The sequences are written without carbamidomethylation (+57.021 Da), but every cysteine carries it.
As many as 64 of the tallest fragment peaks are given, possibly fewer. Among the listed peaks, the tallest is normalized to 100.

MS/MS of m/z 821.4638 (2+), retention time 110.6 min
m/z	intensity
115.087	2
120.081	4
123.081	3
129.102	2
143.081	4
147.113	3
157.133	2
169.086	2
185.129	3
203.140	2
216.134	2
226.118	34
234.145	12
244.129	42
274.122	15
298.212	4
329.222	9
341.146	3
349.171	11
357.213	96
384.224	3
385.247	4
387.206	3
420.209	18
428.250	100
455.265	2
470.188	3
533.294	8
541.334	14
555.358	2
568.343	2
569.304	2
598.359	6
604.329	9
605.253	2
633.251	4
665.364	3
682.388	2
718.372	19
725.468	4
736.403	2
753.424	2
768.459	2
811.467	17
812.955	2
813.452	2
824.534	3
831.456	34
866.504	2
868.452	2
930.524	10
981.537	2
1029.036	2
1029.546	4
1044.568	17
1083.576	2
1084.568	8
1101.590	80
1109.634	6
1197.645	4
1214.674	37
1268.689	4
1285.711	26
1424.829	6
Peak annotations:
ion	m/z
y1	147.113
y2	234.145
y3	349.171
y4	420.209
y5	533.294
y6	604.329
y7	718.372
y8	831.456
y9	930.524
y10	1044.568
y11	1101.590
y12	1214.674
y13	1285.711
b2	244.129
b3	357.213
b4	428.250
b5	541.334
b6	598.359
b8	811.467
b11	1109.634
y1-H2O	129.102
y8-H2O	813.452
y11-H2O	1083.576
y11-NH3	1084.568
y12-NH3	1197.645
y13-NH3	1268.689
b2-H2O	226.118
a2	216.134
a3	329.222
p-NH3^2	812.955
internal-LA-CO	157.133
internal-LA	185.129
internal-LLA	298.212
internal-LGNV	384.224
Top candidate: (carb)-SLLALGNVINALADSK (high)
Modifications: carbamylation on the N-terminus
Precursor error: +2.0 ppm
Matched intensity: 87%
Protein's organism: Homo sapiens
Measured neutral mass: 1640.913 Da
Order not shown by the fragments: S1-L2

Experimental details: Source organism: Homo sapiens. Sample details: strain: U2OS; treatment: hydroxyurea; time: 24 h; extract: His10-SUMO-2 conjugate purification (denaturing). Digestion was done with trypsin. The method of fragmentation was HCD.